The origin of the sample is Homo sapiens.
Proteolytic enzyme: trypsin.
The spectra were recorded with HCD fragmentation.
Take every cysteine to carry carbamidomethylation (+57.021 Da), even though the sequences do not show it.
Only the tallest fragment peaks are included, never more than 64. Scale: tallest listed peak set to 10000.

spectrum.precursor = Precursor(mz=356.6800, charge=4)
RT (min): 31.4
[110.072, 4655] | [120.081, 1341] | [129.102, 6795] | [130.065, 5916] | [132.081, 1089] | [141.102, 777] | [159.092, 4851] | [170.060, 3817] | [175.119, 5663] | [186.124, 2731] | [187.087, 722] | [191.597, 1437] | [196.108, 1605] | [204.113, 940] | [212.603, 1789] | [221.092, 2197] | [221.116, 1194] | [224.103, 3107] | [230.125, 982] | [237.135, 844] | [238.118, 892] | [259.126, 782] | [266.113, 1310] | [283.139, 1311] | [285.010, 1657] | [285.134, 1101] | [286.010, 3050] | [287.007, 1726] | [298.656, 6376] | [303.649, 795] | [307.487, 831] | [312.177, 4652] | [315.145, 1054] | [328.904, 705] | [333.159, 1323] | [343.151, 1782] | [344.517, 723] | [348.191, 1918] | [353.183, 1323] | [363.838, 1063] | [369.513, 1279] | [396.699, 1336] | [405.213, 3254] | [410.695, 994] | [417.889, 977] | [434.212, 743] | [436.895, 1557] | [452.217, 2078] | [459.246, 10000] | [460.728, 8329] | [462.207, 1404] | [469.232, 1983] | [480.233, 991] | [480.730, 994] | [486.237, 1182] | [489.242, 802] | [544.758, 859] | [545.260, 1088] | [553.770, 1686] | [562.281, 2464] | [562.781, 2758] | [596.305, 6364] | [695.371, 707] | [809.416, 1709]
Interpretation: DGKWQNVHFHR (confident)
Modified residues: none
Chemical formula: C64H90N22O16
Precursor mass error: +0.3 ppm
Bond coverage: 9 of 10
Species: Homo sapiens
Measured neutral mass: 1422.691 Da
Order not fixed by the main ion series: W4-Q5
Peak identities:
110.072: imm H
120.081: imm F
159.092: imm W
175.119: y1+
186.124: int(GK)
230.125: y3++
237.135: int(VH)
283.139: b3-H2O+
285.134: int(HF)
298.656: y4++
312.177: y2+
315.145: int(WQ)
348.191: y5++
396.699: y6-NH3++
405.213: y6++
417.889: y9+++
436.895: y10+++
459.246: y3+
460.728: y7-NH3++
553.770: y8-NH3++
562.281: y8++
562.781: y8++ M+1
596.305: y4+
695.371: y5+
809.416: y6+